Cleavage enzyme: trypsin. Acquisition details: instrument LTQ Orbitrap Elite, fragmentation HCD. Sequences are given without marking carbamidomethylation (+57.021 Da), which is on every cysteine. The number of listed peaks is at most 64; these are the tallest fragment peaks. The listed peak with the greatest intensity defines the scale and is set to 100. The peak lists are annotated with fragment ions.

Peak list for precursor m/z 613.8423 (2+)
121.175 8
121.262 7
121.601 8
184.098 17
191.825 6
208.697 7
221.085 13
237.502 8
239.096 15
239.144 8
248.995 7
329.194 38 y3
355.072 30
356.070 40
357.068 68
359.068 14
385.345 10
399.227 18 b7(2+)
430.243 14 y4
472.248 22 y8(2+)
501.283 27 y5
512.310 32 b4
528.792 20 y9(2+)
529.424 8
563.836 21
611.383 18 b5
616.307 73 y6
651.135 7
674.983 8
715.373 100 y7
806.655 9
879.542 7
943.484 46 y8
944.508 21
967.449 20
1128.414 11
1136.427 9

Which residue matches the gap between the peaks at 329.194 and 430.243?
Between the peaks lies a gap of 101.049, matching threonine (T), for which the residue mass is 101.048.

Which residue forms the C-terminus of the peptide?
Arginine [R].

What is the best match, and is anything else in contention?
LGIK[+100.0160]VDATPGR
ID confidence: 0.90
Next best: none

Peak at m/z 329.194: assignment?
The ion at m/z 329.194 is y3, corresponding to the last 3 residues (PGR), charge 1+.

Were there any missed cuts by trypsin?
Count: 0.